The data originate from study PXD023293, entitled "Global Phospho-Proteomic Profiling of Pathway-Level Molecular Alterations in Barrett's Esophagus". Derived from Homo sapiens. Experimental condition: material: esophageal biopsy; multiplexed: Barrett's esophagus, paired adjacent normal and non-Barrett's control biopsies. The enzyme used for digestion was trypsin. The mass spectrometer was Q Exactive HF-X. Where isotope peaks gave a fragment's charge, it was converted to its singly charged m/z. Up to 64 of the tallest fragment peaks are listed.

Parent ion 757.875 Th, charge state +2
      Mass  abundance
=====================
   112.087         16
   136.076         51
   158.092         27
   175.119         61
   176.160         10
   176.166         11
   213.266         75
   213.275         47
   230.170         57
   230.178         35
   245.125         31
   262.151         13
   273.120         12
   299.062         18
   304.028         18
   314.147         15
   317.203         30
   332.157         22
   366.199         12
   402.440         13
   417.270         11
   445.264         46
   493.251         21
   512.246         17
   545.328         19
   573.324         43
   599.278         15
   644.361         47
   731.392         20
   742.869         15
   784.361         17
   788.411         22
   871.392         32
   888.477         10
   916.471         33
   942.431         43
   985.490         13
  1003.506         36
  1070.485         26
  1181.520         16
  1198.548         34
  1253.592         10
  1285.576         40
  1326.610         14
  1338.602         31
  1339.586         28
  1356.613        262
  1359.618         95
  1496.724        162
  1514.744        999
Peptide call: [+229.1629]-SQQASGQSYSSR
Estimated probability: 0.99
Modified residues: a TMT 6/10/11-plex tag on the N-terminus; Formula: C58[13C]4H100N19[15N]O24; Matched intensity: 66%; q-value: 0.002; Protein match: Keratin, type I cytoskeletal 16 (KRT16, P08779); Residues: 430-441; Taxon: Homo sapiens; Measured neutral mass: 1513.735 Da; Cleavage: one end was not made by the enzyme
Assigned peaks: 112.087 -> R-NH3 immonium, 136.076 -> Y immonium, 158.092 -> y(1)-NH3, 175.119 -> y(1), 230.170 -> cleaved tag, 245.125 -> y(2)-NH3, 262.151 -> y(2), 273.120 -> int(SGQ), 317.203 -> b(1), 332.157 -> y(3)-NH3, 417.270 -> a(2), 445.264 -> b(2), 512.246 -> y(4), 545.328 -> a(3), 573.324 -> b(3), 599.278 -> y(5), 644.361 -> b(4), 731.392 -> b(5), 784.361 -> y(7), 788.411 -> b(6), 871.392 -> y(8), 888.477 -> a(7), 916.471 -> b(7), 942.431 -> y(9), 985.490 -> b(8)-H2O, 1003.506 -> b(8), 1070.485 -> y(10), 1181.520 -> y(11)-NH3, 1198.548 -> y(11), 1253.592 -> b(10), 1514.744 -> precursor